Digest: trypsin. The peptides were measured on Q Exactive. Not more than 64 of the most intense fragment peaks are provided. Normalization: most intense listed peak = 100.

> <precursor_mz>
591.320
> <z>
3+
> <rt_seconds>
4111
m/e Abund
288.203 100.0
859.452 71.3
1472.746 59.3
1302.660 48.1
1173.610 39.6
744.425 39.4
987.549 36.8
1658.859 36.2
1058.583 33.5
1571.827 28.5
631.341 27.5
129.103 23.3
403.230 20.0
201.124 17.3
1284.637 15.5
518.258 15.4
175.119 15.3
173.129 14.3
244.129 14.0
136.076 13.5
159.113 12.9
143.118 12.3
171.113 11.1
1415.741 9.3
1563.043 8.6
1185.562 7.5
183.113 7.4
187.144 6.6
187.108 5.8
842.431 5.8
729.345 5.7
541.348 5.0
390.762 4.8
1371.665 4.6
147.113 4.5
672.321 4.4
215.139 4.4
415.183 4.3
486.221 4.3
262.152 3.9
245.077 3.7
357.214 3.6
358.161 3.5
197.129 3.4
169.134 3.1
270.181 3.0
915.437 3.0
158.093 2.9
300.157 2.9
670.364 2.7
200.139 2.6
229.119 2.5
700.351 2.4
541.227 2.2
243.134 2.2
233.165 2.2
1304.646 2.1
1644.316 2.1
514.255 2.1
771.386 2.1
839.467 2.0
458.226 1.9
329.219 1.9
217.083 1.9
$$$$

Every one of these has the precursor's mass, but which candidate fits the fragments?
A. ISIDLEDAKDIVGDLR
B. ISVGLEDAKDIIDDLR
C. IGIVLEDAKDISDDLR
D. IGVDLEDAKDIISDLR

Choose B, ISVGLEDAKDIIDDLR.

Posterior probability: 99%
Identified fragments:
  175.119 y1
  288.203 y2
  403.230 y3
  518.258 y4
  631.341 y5
  744.425 y6
  859.452 y7
  987.549 y8
  1058.583 y9
  1173.610 y10
  1302.660 y11
  1415.741 y12
  1571.827 y14
  1658.859 y15
  201.124 b2
  357.214 b4
  158.093 y1-NH3
  842.431 y7-NH3
  1284.637 y11-H2O
  183.113 b2-H2O
  173.129 a2
  329.219 a4
  143.118 int GL-CO
  159.113 int SV-CO
  171.113 int GL
  187.108 int SV
  200.139 int AK
  215.139 int LE-CO
  217.083 int ED-CO
  229.119 int DI
  243.134 int LE
  244.129 int KD
  245.077 int ED
  270.181 int VGL
  300.157 int GLE
  358.161 int LED
  415.183 int GLED